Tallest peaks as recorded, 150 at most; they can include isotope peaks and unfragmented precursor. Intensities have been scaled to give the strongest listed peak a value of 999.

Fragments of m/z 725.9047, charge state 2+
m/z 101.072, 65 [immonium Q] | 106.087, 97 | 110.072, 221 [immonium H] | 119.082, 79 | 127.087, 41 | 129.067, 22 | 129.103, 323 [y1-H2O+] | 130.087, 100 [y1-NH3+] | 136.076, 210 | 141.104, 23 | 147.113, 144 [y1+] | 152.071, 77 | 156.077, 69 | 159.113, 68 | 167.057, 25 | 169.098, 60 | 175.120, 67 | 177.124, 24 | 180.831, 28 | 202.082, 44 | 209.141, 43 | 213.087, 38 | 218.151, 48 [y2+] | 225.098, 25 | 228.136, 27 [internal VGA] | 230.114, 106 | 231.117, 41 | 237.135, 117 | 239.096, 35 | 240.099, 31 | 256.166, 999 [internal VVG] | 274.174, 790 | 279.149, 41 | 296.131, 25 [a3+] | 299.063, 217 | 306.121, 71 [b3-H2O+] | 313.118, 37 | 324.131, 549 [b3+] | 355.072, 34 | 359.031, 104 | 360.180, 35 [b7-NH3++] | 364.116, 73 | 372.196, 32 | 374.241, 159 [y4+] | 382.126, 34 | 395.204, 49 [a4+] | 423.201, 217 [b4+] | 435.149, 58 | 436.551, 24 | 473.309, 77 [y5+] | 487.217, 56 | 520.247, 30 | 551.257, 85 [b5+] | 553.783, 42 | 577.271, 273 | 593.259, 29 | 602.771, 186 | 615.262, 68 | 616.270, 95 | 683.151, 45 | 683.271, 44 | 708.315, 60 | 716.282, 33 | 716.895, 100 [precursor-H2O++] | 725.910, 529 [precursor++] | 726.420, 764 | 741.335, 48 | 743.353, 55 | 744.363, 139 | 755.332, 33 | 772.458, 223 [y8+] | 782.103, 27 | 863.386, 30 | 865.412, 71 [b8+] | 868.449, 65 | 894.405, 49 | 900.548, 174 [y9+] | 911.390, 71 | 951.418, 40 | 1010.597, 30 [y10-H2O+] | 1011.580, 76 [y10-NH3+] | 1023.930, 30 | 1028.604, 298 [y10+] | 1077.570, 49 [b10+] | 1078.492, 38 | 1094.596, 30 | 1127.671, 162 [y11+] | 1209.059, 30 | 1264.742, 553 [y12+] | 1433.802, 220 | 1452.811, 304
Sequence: ADHVQKGEIVVGAK (prob. 99%)
Modified residues: none
Calculated mass: 1449.7940 Da
Mass error: +0.6 ppm
Explained intensity: 49%
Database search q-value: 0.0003

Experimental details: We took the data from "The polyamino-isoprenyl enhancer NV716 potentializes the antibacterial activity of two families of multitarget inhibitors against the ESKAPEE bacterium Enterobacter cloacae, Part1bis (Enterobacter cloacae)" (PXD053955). This sample is of Enterobacter cloacae origin. Experimental condition: strain: ATCC 23355; material: cell lysate; extract: streptavidin enrichment of click-labelled proteins. The protease here was trypsin. These spectra were measured on Q Exactive Plus. Fragments with a clear isotope pattern were recalculated as singly charged ions.